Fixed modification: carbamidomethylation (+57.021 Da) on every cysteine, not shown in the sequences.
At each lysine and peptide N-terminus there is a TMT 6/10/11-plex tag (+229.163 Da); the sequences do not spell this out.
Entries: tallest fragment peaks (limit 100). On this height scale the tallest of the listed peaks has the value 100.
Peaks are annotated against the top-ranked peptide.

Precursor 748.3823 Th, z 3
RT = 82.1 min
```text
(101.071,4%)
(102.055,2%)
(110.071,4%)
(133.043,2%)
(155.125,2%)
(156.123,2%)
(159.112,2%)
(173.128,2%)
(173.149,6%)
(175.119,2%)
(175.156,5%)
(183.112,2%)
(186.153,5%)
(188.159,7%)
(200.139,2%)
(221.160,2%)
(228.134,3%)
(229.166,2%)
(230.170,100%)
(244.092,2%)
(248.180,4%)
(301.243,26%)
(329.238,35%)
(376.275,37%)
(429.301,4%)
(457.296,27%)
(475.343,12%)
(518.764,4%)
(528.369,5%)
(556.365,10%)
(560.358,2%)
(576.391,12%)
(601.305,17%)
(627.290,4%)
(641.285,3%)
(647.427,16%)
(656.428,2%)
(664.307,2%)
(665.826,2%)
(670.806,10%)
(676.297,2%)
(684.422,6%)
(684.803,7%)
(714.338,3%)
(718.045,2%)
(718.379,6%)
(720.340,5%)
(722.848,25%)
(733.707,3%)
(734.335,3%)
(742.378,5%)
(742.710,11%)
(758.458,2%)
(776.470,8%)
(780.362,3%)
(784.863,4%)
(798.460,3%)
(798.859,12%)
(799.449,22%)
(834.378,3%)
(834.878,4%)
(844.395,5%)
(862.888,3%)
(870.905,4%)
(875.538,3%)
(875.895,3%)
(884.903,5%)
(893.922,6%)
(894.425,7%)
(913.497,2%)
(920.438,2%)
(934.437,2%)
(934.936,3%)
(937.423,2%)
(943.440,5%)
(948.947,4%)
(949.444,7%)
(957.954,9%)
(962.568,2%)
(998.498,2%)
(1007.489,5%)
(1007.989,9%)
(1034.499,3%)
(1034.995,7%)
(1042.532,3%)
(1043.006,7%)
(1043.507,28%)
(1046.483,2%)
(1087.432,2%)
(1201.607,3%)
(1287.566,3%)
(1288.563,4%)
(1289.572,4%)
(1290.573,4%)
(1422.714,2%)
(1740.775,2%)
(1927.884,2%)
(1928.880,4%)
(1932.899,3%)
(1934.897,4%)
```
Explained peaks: -
Proposed sequence: not identified

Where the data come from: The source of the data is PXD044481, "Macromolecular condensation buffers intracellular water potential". The sample derives from Mus musculus. Primary mouse lung fibroblasts were adapted for two weeks to different temperatures and medium osmolarities to study proteome and phosphoproteome adaptation to changes in water potential. Ten samples (five conditions in duplicate) were TMT-labelled, pooled and fractionated. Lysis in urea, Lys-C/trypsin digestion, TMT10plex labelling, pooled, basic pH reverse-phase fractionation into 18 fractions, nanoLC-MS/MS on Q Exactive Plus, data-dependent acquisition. Conditions of this sample: material: primary lung fibroblasts; tmt channels: control, hypoosmotic, hyperosmotic, low temperature, high temperature (duplicates) mixed in one run. The digest was prepared with trypsin. Fragmented by HCD.